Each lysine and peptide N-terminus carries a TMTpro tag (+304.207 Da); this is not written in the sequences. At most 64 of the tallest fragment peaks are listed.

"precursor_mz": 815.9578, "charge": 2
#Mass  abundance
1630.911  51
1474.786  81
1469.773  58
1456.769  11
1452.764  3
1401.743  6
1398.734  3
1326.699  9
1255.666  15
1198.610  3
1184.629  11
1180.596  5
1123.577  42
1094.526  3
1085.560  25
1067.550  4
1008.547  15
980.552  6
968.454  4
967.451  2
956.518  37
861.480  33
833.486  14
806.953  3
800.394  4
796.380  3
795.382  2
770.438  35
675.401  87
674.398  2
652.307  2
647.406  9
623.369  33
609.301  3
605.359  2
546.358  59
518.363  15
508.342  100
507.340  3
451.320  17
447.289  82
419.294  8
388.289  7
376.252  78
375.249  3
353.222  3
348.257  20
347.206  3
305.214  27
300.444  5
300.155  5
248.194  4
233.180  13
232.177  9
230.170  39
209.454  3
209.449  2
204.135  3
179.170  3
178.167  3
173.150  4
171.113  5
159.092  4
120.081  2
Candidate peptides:
- AAVEWFDGK, 99%
Modifications: only the fixed ones
Monoisotopic mass: 1629.9012 Da
Precursor error: -0.1 ppm
Bond coverage: 8 of 8
Stretches of unproven order: none
Fragment ions: 120.08 (immonium F), 159.09 (immonium W), 171.11 (int AV), 300.16 (int AVE), 305.21 (tag ion), 348.26 (a(1)), 376.25 (b(1)), 419.29 (a(2)), 447.29 (b(2)), 451.32 (y(1)), 508.34 (y(2)), 518.36 (a(3)), 546.36 (b(3)), 605.36 (y(3)-H2O), 623.37 (y(3)), 647.41 (a(4)), 675.40 (b(4)), 770.44 (y(4)), 806.95 (parent-H2O++), 833.49 (a(5)), 861.48 (b(5)), 956.52 (y(5)), 980.55 (a(6)), 1008.55 (b(6)), 1067.55 (y(6)-H2O), 1085.56 (y(6)), 1123.58 (b(7)), 1180.60 (b(8)), 1184.63 (y(7)), 1255.67 (y(8)), 1630.91 (parent)

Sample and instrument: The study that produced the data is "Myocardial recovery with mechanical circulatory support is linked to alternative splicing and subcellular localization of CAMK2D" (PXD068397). Source species: Homo sapiens. Cleavage enzyme: trypsin. The measurements were made on Q Exactive HF-X. Fragment peaks have been charge-reduced to 1+ wherever their charge could be determined.